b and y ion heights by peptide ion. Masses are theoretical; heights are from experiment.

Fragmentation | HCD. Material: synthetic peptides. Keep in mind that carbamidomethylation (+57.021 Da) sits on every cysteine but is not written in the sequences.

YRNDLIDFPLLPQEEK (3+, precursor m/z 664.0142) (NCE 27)
147.1128 | 1 y1
275.1244 | 1 b4++
276.1554 | 3 y2
315.6583 | 7 y5++
320.1717 | 1 b2
331.6665 | 2 b5++
372.2003 | 3 y6++
388.2085 | 1 b6++
405.1980 | 3 y3
434.2146 | 1 b3
445.7220 | 14 b7++
477.2687 | 73 y8++
519.2562 | 10 b8++
533.2566 | 2 y4
549.2416 | 7 b4
550.8030 | 13 y9++
567.7825 | 15 b9++
624.3246 | 5 b10++
630.3093 | 100 y5
662.3256 | 25 b5
664.8585 | 4 y11++
680.8666 | 3 b11++
743.3934 | 32 y6
775.4097 | 12 b6
793.4223 | 1 b13++
856.4775 | 25 y7
857.9436 | 1 b14++
890.4366 | 68 b7
953.5302 | 71 y8
1037.5051 | 52 b8
1100.5986 | 5 y9
1134.5579 | 1 b9
1215.6256 | 7 y10
1247.6418 | 10 b10
1328.7096 | 1 y11
1360.7260 | 3 b11

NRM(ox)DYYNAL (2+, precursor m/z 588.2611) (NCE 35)
132.1019 | 28 y1
203.1390 | 24 y2
267.1105 | 7 b4++
271.1513 | 6 b2
317.1819 | 1 y3
348.6421 | 4 b5++
418.1867 | 3 b3
430.1738 | 4 b6++
487.1953 | 3 b7++
522.7138 | 11 b8++
533.2137 | 71 b4
696.2770 | 100 b5
859.3403 | 52 b6
973.3832 | 36 b7
1044.4204 | 7 b8

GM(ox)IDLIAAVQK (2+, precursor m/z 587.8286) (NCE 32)
147.1128 | 7 y1
205.0641 | 100 b2
275.1714 | 20 y2
315.2027 | 1 y6++
318.1482 | 9 b3
371.7447 | 1 y7++
374.2398 | 18 y3
429.2582 | 1 y8++
433.1751 | 16 b4
445.2769 | 20 y4
485.8002 | 1 y9++
516.3140 | 38 y5
546.2592 | 6 b5
559.3179 | 1 y10++
629.3981 | 27 y6
659.3433 | 1 b6
730.3804 | 1 b7
742.4822 | 17 y7
801.4175 | 1 b8
857.5091 | 31 y8
900.4859 | 1 b9
970.5931 | 26 y9

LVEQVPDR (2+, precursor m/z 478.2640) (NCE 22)
175.1190 | 3 y1
213.1598 | 47 b2
243.6372 | 1 y4++
290.1459 | 1 y2
307.6665 | 1 y5++
342.2024 | 8 b3
372.1878 | 16 y6++
387.1987 | 49 y3
421.7220 | 7 y7++
470.2609 | 8 b4
486.2671 | 18 y4
569.3293 | 9 b5
614.3256 | 24 y5
743.3682 | 100 y6
781.4091 | 1 b7
842.4366 | 8 y7

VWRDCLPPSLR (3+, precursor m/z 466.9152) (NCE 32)
175.1190 | 15 y1
236.6475 | 6 y4++
285.1739 | 31 y5++
286.1550 | 2 b2
288.2030 | 3 y2
359.1605 | 5 b5++
375.2350 | 7 y3
442.2561 | 3 b3
472.2878 | 86 y4
557.2831 | 15 b4
557.2953 | 15 y9++
569.3406 | 100 y5
650.3350 | 25 y10++
682.4246 | 1 y6
717.3137 | 38 b5
830.3978 | 19 b6
957.4822 | 1 y8

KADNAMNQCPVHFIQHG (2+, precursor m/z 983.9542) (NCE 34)
213.0982 | 100 y2
315.1663 | 20 b3
341.1568 | 18 y3
454.2408 | 20 y4
500.2463 | 15 b5
601.3093 | 27 y5
631.2868 | 16 b6
683.8032 | 35 b12++
738.3682 | 39 y6
745.3298 | 13 b7
757.3374 | 16 b13++
873.3883 | 10 b8
877.9087 | 11 b15++
884.3881 | 7 y15++
934.4894 | 34 y8
1033.4189 | 15 b9
1094.5200 | 13 y9
1229.5402 | 16 b11
1336.6215 | 10 y11

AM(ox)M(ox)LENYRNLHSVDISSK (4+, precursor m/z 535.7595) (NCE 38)
147.1128 | 100 y1
219.0798 | 37 b2
234.1448 | 53 y2
321.1768 | 82 y3
329.1819 | 7 y9+++
366.1152 | 7 b3
434.2609 | 52 y4
436.7273 | 12 y8++
469.2166 | 12 b11+++
549.2878 | 74 y5
550.2908 | 38 y10++
554.6129 | 12 y14+++
592.3076 | 23 y15+++
628.3413 | 6 y11++
641.3194 | 13 y16+++
648.3563 | 36 y6
690.3312 | 6 y17+++
709.8730 | 12 y12++
735.3883 | 65 y7
746.8372 | 7 b12++
766.8944 | 10 y13++
831.4157 | 26 y14++
872.4472 | 19 y8
887.9578 | 10 y15++

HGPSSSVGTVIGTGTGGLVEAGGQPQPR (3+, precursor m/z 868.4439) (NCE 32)
175.1190 | 11 y1
195.0876 | 6 b2
272.1717 | 39 y2
400.2303 | 3 y3
405.6907 | 5 b9++
455.2249 | 8 b10++
466.2045 | 3 b5
497.2831 | 89 y4
511.7669 | 7 b11++
519.7700 | 2 y10++
540.2776 | 6 b12++
553.2365 | 3 b6
590.8015 | 3 b13++
619.3122 | 2 b14++
625.3416 | 15 y5
652.3049 | 16 b7
669.8361 | 4 b15++
682.3631 | 26 y6
698.3468 | 5 b16++
709.3264 | 14 b8
712.3680 | 3 y15++
726.8575 | 16 b17++
739.3846 | 83 y7
762.8919 | 3 y16++
783.3995 | 8 b18++
791.4026 | 2 y17++
810.4217 | 77 y8
909.4424 | 53 b10
939.4643 | 100 y9
1022.5266 | 65 b11
1038.5327 | 59 y10
1079.5480 | 14 b12
1151.6167 | 7 y11
1180.5957 | 10 b13
1208.6382 | 13 y12
1237.6172 | 7 b14
1265.6597 | 15 y13
1338.6648 | 6 b15
1366.7074 | 6 y14
1395.6863 | 2 b16
1423.7288 | 8 y15
1452.7078 | 11 b17
1565.7919 | 8 b18
1581.7980 | 5 y17

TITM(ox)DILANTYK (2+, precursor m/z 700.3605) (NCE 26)
147.1128 | 23 y1
215.1390 | 42 b2
310.1761 | 8 y2
316.1867 | 11 b3
411.2238 | 8 y3
525.2667 | 9 y4
542.7708 | 10 y9++
593.2946 | 100 y10++
596.3038 | 31 y5
649.8367 | 4 y11++
709.3879 | 35 y6
804.4172 | 11 b7
822.4720 | 13 y7
937.4989 | 41 y8
1084.5343 | 15 y9
1185.5820 | 41 y10

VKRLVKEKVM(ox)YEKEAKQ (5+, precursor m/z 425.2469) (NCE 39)
147.0764 | 100 y1
192.6395 | 4 b3++
228.1707 | 9 b2
249.1815 | 6 b4++
275.1714 | 46 y2
346.2085 | 32 y3
362.7632 | 6 b6++
384.2718 | 25 b3
427.2845 | 9 b7++
475.2511 | 17 y4
491.3320 | 32 b8++
497.3558 | 66 b4
540.8662 | 9 b9++
596.4243 | 19 b5
603.3461 | 16 y5
614.3839 | 16 b10++
724.5192 | 13 b6
853.5618 | 9 b7